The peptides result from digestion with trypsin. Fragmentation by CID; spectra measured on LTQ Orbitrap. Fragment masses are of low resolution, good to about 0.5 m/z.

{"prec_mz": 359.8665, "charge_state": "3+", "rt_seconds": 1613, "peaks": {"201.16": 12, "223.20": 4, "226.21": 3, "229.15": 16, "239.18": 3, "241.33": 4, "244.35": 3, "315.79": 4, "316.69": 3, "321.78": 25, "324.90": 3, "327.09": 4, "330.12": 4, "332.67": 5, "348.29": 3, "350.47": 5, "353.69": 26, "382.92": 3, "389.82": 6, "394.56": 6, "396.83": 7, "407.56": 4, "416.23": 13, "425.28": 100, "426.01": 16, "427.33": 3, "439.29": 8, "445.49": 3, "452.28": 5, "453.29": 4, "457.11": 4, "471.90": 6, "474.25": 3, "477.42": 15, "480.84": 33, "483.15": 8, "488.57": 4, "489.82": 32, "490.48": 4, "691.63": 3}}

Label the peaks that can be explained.
y8^2+ at 425.28; y9-H2O^2+ at 480.84; y9^2+ at 489.82; b2 at 229.15; y4 at 477.42; y8-H2O^2+ at 416.23; a2 at 201.16; y7^2+ at 389.82

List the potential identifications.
{"VEASTLDSKK": 0.99}